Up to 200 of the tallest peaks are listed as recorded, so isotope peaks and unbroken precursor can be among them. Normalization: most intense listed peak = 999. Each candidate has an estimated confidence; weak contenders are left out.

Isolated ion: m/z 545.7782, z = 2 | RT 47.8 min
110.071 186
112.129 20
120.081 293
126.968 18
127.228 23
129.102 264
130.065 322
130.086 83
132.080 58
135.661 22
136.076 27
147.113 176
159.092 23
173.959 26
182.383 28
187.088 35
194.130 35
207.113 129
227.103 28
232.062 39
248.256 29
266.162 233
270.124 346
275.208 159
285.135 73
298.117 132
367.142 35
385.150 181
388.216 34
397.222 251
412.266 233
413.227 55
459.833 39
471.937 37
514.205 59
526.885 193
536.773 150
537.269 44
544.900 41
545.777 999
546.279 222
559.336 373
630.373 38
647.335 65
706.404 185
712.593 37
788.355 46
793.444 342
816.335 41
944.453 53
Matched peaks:
y1	147.113
y2	275.208
y3	412.266
y4	559.336
y5	706.404
y6++	397.222
b2	298.117
b3	385.150
y1-H2O	129.102
y1-NH3	130.086
y6-H2O++	388.216
b3-H2O	367.142
b4-H2O	514.205
a2	270.124
precursor-H2O++	536.773
precursor++	545.777
internal-HK	266.162
internal-FH	285.135
internal-FHK	413.227
immonium H	110.071
immonium F	120.081
immonium W	159.092
precursor-H2O++ isotope	537.269
precursor++ isotope	546.279
Proposed peptide: [Gln->pyro-Glu]-QWSFFHKK [0.99]
Mods: cyclisation to pyroglutamate on the N-terminus
Elemental formula: C55H71N13O11
Monoisotopic mass: 1089.5396 Da
Share of listed intensity explained: 73%
Backbone bonds with an ion: 6 of 7
Species: Homo sapiens
Observed mass: 1089.542 Da
Order taken from the database: Q1-W2

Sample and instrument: The specimen is from Homo sapiens. Tandem mass spectra were obtained by HCD.